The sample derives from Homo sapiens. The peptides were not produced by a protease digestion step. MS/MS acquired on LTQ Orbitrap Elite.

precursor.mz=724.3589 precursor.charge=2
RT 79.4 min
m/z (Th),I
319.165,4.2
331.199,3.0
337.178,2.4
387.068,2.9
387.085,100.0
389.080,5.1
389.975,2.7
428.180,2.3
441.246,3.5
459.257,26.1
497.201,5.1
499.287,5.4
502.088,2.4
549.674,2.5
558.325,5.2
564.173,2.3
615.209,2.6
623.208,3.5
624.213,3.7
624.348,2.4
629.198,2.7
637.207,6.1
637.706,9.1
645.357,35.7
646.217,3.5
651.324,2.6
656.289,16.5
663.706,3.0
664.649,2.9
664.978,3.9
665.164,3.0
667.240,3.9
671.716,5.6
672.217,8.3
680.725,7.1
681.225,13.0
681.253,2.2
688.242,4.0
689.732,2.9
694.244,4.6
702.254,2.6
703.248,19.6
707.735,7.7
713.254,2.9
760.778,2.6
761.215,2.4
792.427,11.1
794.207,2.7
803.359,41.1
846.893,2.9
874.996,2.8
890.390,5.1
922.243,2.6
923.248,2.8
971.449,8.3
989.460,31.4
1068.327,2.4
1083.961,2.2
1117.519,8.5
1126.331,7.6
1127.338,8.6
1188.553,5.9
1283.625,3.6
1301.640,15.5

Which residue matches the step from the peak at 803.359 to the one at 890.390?
A difference of 87.031 is observed; it matches serine (S), residue mass 87.032.

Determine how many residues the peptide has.
Peptide length = 14 residues.

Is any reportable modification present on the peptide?
No.

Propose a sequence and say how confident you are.
  ADPGSDLFSVQALQ, 99%

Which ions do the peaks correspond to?
331.20 y(3), 428.18 b(5), 441.25 y(4)-H2O, 459.26 y(4), 558.33 y(5), 645.36 y(6), 656.29 b(7), 792.43 y(7), 803.36 b(8), 890.39 b(9), 971.45 b(10)-H2O, 989.46 b(10), 1117.52 b(11), 1188.55 b(12), 1283.63 b(13)-H2O, 1301.64 b(13)